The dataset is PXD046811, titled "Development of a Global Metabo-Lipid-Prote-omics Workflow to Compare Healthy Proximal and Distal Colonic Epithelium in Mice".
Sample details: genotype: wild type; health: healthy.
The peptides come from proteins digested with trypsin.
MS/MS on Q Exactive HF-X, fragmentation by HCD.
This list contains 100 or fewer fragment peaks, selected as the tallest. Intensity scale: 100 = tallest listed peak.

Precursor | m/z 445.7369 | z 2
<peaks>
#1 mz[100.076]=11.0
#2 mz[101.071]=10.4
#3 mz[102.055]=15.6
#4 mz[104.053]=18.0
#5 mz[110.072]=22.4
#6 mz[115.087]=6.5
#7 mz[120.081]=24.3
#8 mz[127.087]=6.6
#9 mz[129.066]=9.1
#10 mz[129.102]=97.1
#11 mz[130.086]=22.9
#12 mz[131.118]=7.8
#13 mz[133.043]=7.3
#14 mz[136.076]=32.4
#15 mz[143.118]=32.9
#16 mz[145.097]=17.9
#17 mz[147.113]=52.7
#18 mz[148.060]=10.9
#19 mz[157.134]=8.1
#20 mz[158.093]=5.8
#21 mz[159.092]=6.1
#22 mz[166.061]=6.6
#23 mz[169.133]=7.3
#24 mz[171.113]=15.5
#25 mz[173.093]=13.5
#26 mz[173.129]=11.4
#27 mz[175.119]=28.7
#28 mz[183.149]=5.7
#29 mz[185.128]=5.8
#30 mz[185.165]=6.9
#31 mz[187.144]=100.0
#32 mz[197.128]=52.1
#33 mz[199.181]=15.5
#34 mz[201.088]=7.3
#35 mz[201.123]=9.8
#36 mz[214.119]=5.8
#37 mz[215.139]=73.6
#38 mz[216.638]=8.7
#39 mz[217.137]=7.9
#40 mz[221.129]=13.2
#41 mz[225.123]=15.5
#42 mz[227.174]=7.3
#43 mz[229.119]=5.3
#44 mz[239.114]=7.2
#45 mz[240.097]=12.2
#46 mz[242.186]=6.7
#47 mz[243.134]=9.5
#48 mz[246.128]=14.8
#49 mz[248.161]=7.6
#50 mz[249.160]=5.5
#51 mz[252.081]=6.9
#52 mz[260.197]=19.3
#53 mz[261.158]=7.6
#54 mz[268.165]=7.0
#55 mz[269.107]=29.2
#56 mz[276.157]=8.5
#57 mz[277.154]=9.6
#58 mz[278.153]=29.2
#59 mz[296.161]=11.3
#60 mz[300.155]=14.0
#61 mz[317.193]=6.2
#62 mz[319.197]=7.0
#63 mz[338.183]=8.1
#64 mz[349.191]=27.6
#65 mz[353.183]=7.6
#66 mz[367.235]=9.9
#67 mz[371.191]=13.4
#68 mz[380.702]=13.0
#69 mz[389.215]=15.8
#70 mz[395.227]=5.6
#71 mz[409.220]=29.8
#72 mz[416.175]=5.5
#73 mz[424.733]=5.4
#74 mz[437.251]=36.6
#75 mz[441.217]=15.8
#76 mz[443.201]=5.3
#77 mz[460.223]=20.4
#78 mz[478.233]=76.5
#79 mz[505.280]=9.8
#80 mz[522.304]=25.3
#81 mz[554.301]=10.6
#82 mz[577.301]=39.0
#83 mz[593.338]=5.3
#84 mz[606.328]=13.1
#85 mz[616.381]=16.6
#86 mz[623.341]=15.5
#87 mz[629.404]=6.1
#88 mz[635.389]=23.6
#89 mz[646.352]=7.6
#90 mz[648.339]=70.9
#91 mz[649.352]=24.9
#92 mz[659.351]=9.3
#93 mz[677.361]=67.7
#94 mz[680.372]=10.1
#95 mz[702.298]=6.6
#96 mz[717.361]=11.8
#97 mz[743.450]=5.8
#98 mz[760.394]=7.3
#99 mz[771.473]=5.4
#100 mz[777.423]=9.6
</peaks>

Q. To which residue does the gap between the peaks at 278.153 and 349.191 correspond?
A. The spacing of 71.038 matches alanine (A), whose residue mass is 71.037.

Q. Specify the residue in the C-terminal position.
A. Lysine (K)

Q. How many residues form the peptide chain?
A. 8 residues.

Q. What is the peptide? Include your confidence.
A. ELAVEAMK
Probability: 0.99

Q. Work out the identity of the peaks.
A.
| m/z | ion |
|---|---|
| 129.102 | y1-H2O |
| 478.233 | y4 |
| 215.139 | a2 |
| 648.339 | y6 |
| 147.113 | y1 |
| 577.301 | y5 |
| 278.153 | y2 |
| 349.191 | y3 |
| 130.086 | y1-NH3 |
| 460.223 | y4-H2O |
| 104.053 | M immonium |
| 102.055 | a1 |
| 225.123 | b2-H2O |
| 300.155 | int(AVE) |
| 371.191 | int(AVEA) |
| 296.161 | b3-H2O |
| 243.134 | b2 |
| 395.227 | b4-H2O |
Looks chimeric with: TLATWATK (2+), giving y2 248.161, y3 319.197, y4 505.280, y5 606.328, y6 677.361